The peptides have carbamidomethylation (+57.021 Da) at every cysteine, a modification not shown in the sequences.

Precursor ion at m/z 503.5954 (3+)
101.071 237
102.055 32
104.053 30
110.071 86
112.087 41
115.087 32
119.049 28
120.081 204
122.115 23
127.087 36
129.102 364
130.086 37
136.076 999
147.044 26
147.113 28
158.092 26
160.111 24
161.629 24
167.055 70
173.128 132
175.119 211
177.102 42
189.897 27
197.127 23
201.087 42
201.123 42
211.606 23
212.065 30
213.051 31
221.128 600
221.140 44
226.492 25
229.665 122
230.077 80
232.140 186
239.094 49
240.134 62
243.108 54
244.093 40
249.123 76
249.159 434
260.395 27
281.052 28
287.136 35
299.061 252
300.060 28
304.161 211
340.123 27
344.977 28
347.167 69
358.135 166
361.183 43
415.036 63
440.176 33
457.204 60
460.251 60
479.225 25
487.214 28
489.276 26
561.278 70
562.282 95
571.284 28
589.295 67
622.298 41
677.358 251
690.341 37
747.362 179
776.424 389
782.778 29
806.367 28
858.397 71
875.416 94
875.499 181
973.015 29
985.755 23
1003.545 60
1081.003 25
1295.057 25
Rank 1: YIDNQVVSTKGER (99%)
Mods: none
Molecular formula: C64H105N19O23
Monoisotopic mass: 1507.7631 Da
Mass error: +0.9 ppm
Bond coverage: 8 of 12
Protein: CUE domain-containing protein 2 (CUEDC2, Q9H467)
Position in protein: 247-259
Protein's organism: Homo sapiens
Residues the ladder does not order: Y1-N4, S8-T9
Interpreted peaks: y1 = 175.119, y2 = 304.161, y3 = 361.183, y4 = 489.276, y6 = 677.358, y7 = 776.424, y8 = 875.499, y9 = 1003.545, y1-NH3 = 158.092, y2-NH3 = 287.136, a2 = 249.159, internal-DNQ = 358.135, internal-DNQV = 457.204, immonium Q = 101.071, immonium E = 102.055, immonium R-NH3 = 112.087, immonium Y = 136.076

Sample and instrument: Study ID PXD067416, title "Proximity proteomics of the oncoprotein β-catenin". Taxonomy: Homo sapiens. Experimental condition: strain: HEK293T; material: cells, streptavidin pull-down of biotinylated proteins; treatment: biotin; dose: 500 µM biotin; time: 3 h biotin labelling; medium: DMEM with 10% fetal bovine serum. The enzyme used for digestion was trypsin. Fragmentation: HCD; instrument: LTQ Orbitrap Velos.